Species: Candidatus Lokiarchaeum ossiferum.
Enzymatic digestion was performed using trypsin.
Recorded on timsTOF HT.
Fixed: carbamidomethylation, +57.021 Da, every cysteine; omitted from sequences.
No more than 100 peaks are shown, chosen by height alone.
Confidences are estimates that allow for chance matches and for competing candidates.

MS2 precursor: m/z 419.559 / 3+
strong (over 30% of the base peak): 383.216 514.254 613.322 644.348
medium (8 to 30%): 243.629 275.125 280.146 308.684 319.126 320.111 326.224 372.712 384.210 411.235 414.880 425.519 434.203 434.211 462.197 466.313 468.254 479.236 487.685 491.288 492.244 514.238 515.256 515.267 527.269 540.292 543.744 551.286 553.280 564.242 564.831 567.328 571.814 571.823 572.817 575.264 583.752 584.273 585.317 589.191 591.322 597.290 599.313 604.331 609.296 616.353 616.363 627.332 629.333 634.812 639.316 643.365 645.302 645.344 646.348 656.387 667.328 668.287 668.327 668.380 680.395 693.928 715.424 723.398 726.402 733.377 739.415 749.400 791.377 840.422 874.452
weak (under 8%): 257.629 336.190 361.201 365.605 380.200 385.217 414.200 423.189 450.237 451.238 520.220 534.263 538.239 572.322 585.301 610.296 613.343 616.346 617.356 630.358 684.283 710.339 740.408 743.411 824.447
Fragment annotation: y3 (383.216), y4 (514.254), y4^2 (257.629), y5 (613.322), y6 (726.402), y9^2 (571.814), b3 (434.211), b5 (644.348), b6 (743.411), b7 (874.452), b4-17 (514.238), a5 (616.353), a6 (715.424), internal-RPLV (466.313), y4 iso1 (515.256), a5 iso1 (617.356)
Match: NYRPLVMAHR [99%]
PTMs: none | Formula: C55H89N19O13S | Theoretical neutral mass: 1255.6608 Da | Protein match: GP-PDE domain-containing protein (NEF87_001731, A0ABY6HPJ8) | Location: 12-21 | Protein's organism: Candidatus Lokiarchaeum | Precursor neutral mass: 1255.655 Da